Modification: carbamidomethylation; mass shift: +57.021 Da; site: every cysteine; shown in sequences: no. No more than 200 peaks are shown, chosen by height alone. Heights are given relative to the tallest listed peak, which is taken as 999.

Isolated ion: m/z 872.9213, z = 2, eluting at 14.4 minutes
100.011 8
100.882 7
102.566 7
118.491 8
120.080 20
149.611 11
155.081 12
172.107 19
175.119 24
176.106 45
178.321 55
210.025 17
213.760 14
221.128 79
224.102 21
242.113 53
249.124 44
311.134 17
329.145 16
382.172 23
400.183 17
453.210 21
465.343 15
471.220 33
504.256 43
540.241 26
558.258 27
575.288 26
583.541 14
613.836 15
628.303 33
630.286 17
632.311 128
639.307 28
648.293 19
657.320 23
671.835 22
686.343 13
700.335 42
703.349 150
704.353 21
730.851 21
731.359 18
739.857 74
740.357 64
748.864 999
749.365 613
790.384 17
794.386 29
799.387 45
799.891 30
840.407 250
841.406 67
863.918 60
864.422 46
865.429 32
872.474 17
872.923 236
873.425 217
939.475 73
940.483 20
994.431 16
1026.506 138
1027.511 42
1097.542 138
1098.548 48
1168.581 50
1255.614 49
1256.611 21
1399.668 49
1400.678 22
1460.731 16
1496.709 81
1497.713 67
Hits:
1. FTPGSSAASVHAGAGGSGAR | secure
Mods: none; Calculated mass: 1743.8289 Da; Mass error: -0.5 ppm; Cleavages seen: 14 of 19; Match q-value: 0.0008
Peak assignments:
mz,ion
175.119,y(1)
504.256,y(6)
575.288,y(7)
632.311,y(8)
703.349,y(9)
840.407,y(10)
939.475,y(11)
1026.506,y(12)
1097.542,y(13)
1168.581,y(14)
1255.614,y(15)
1399.668,y(17)
700.335,y(17)++
1496.709,y(18)
748.864,y(18)++
799.387,y(19)++
249.124,b(2)
648.293,b(7)
558.258,y(7)-NH3
739.857,y(18)-H2O++
790.384,y(19)-H2O++
630.286,b(7)-H2O
221.128,a(2)
863.918,p-H2O++
872.923,p++
155.081,int PG
224.102,int PGS-H2O
242.113,int PGS
329.145,int PGSS
400.183,int PGSSA
471.220,int PGSSAA
120.080,imm F
704.353,y(9) iso1
740.357,y(18)-H2O++ iso1
749.365,y(18)++ iso1
799.891,y(19)++ iso1
841.406,y(10) iso1
864.422,p-H2O++ iso1
873.425,p++ iso1
940.483,y(11) iso1
1027.511,y(12) iso1
1098.548,y(13) iso1
1256.611,y(15) iso1
1400.678,y(17) iso1
1497.713,y(18) iso1

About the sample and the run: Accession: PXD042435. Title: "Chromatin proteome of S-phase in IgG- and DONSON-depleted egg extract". Derived from Xenopus laevis. Recorded for this sample: material: egg extract replicating chromatin; fraction: band 08. Enzyme: trypsin. Instrument | Orbitrap Fusion Lumos.